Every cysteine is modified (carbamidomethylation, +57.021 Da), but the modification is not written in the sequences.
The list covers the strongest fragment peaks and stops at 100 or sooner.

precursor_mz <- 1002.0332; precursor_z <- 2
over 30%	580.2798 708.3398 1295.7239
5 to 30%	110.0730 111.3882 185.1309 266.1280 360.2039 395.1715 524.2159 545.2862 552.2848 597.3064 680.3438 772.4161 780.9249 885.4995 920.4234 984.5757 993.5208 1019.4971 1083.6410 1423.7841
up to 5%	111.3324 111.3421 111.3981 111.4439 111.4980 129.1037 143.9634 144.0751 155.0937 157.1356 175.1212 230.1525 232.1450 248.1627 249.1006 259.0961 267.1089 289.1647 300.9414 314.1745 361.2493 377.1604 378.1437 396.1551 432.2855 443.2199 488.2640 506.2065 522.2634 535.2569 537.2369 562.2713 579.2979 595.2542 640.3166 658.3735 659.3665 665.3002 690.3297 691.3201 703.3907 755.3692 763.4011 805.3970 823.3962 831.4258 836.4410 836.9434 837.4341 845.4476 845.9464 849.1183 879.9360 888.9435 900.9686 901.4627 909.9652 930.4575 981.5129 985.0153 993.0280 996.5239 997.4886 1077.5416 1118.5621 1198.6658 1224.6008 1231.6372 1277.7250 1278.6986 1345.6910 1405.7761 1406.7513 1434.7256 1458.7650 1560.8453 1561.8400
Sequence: AIEEHQPDVVLNIGQAGGR
Confidence in the match: 99%
Formula: C85H139N27O29
Theoretical neutral mass: 2002.0232 Da
Intensity explained: 82%
Bond coverage: 17 of 18
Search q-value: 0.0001
From protein: Pyrrolidone-carboxylate peptidase (pcp, A0AAW9JSJ0)
Location: 54-72
Taxon: Carnobacterium maltaromaticum
Interpreted peaks:
imm(H) 110.0730
a(2) 157.1356
y(1) 175.1212
b(2) 185.1309
y(2) 232.1450
internal-EE 259.0961
internal-HQ 266.1280
y(3) 289.1647
b(3) 314.1745
y(4) 360.2039
internal-EHQ-H2O 377.1604
internal-EEH-H2O 378.1437
internal-EHQ 395.1715
internal-EEH 396.1551
b(4) 443.2199
y(5) 488.2640
internal-EEHQ 524.2159
y(6) 545.2862
a(5) 552.2848
b(5)-H2O 562.2713
b(5) 580.2798
y(7) 658.3735
a(6) 680.3438
b(6)-H2O 690.3297
b(6)-NH3 691.3201
y(14)-H2O++ 703.3907
b(6) 708.3398
y(8) 772.4161
y(15)++ 780.9249
b(7) 805.3970
y(16)-H2O++ 836.4410
y(16)-H2O++ isotope 836.9434
y(16)++ 845.4476
y(16)++ isotope 845.9464
y(9) 885.4995
y(17)-H2O++ 900.9686
y(17)-NH3++ 901.4627
y(17)++ 909.9652
b(8) 920.4234
y(10) 984.5757
precursor-H2O++ 993.0280
precursor-NH3++ 993.5208
b(9) 1019.4971
y(11) 1083.6410
b(10) 1118.5621
y(12) 1198.6658
b(11) 1231.6372
y(13)-NH3 1278.6986
y(13) 1295.7239
b(12) 1345.6910
y(14)-H2O 1405.7761
y(14)-NH3 1406.7513
y(14) 1423.7841
b(13) 1458.7650
y(15) 1560.8453
y(15) isotope 1561.8400

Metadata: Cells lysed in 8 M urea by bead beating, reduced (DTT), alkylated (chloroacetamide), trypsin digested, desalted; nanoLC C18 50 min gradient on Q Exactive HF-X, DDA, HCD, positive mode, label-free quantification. Digest: trypsin. Instrument: Q Exactive HF-X; fragmentation: HCD.